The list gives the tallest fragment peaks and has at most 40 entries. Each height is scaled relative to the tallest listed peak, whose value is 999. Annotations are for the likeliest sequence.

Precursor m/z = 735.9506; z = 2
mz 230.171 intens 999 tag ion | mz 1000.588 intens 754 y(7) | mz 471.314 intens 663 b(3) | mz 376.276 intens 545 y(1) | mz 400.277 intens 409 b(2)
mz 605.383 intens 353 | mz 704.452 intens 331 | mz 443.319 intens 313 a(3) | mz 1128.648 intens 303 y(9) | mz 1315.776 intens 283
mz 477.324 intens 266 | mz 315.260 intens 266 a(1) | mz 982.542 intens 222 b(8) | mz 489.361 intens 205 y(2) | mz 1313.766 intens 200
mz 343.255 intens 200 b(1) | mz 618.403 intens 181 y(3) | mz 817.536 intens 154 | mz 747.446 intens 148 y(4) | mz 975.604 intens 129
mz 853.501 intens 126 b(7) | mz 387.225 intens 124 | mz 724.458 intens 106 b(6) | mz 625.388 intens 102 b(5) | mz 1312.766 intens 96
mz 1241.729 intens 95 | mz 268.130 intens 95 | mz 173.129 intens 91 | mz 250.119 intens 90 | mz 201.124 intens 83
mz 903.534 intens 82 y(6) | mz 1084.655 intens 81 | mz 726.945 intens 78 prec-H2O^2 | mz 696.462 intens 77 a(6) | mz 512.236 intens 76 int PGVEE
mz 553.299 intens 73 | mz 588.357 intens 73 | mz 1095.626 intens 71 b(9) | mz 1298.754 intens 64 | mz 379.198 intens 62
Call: [+229.1629]-IGAPGVEEIK[+229.1629]
Certainty: 0.99
Explained intensity: 68%; Bonds covered: 9 of 9; From protein: non-specific serine/threonine protein kinase (STK38, A0A8I3NBP1); Location: 489-498; Taxon: Canis lupus; Order taken from the database: none

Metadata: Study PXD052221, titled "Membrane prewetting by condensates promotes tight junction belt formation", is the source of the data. Species of origin: Canis lupus familiaris. Sample conditions: strain: MDCK-II. The proteins were cleaved with trypsin. Source instrument: Orbitrap Fusion Lumos.